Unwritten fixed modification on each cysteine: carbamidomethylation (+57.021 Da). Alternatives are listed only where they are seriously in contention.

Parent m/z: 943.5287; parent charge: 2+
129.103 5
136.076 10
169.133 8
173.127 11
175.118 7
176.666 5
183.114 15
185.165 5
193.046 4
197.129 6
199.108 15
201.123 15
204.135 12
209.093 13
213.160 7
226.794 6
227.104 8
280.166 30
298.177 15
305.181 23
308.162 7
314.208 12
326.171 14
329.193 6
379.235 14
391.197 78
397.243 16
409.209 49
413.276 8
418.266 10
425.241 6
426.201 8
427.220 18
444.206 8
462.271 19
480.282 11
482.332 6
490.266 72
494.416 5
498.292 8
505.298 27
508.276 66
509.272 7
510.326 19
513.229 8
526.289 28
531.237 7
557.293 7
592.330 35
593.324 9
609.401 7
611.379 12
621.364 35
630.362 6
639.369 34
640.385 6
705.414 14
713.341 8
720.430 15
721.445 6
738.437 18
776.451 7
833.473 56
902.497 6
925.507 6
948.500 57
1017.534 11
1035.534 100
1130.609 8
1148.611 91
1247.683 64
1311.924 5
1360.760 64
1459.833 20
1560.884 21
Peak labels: 204.14 (y2); 305.18 (y3); 418.27 (y4); 505.30 (y5); 592.33 (y6); 705.41 (y7); 776.45 (y8); 833.47 (y9); 948.50 (y10); 1035.53 (y11); 1148.61 (y12); 1247.68 (y13); 1360.76 (y14); 1459.83 (y15); 1560.88 (y16); 227.10 (b2); 326.17 (b3); 427.22 (b4); 526.29 (b5); 639.37 (b6); 738.44 (b7); 129.10 (y1-H2O); 1130.61 (y12-H2O); 209.09 (b2-H2O); 308.16 (b3-H2O); 409.21 (b4-H2O); 508.28 (b5-H2O); 621.36 (b6-H2O); 720.43 (b7-H2O); 199.11 (a2); 298.18 (a3); 498.29 (a5); 611.38 (a6); 169.13 (PV-CO internal); 173.13 (VT-CO internal); 183.11 (VT-H2O internal); 185.17 (VL-CO internal); 197.13 (PV internal); 201.12 (VT internal); 213.16 (VL internal); 314.21 (TVL internal); 397.24 (PVTV internal); 413.28 (VTVL internal); 510.33 (PVTVL internal)
Proposed sequence: EPVTVLVLSN[Deamidated]GALSSITGK (confident, 99%)
Modifications: deamidation on N10
Elemental formula: C83H144N20O29
Explained intensity: 74%
Backbone bonds with an ion: 16 of 18
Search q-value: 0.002
Source protein: FAS1 domain-containing protein (OLEA9_A056675, A0A8S0VKV6)
Location: 60-78
Order not shown by the fragments: E1-P2, G18-K19

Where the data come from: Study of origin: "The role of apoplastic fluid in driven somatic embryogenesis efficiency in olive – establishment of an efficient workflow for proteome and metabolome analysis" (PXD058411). The sample was taken from Olea europaea subsp. europaea. Experimental condition: strain: cultivar Galega vulgar, embryogenic line; material: conditioned culture medium (secretome). Digestion was done with trypsin. The peptides were measured on Orbitrap Exploris 240.